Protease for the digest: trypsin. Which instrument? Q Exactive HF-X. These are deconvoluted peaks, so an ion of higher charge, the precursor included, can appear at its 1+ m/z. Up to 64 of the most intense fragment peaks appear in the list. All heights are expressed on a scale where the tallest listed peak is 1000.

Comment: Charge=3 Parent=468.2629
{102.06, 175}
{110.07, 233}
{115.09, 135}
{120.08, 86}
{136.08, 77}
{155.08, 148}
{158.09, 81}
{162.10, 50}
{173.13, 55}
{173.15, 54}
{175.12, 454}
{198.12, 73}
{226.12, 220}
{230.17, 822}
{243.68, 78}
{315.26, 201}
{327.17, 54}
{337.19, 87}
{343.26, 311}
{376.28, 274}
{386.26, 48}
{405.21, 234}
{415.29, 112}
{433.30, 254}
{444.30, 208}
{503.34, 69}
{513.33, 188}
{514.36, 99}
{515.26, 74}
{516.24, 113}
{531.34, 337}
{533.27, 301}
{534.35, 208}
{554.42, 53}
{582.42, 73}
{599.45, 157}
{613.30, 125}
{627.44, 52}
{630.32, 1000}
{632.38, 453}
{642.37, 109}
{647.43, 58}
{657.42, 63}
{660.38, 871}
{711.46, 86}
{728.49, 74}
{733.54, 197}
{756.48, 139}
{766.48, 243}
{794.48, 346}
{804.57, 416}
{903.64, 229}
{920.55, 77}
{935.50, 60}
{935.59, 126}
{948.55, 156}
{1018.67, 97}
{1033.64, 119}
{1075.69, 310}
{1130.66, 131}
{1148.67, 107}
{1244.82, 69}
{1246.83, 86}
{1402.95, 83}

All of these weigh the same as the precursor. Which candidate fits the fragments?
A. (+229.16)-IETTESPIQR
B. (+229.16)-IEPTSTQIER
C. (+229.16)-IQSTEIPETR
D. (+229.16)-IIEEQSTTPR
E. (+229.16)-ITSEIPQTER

Answer: E
Matched b and y fragment ions: 2 for A, 2 for B, 3 for C, 2 for D and 8 for E.

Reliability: 99%
Peak assignments:
ion	m/z
y1	175.12
y3	405.21
y4	533.27
y5	630.32
b1	343.26
b2	444.30
b3	531.34
b4	660.38
y1-NH3	158.09
y4-H2O	515.26
y4-NH3	516.24
y5-NH3	613.30
b3-H2O	513.33
b4-H2O	642.37
a1	315.26
a3	503.34
a4	632.38
int(PQT)	327.17
immonium E	102.06
intact tag	230.17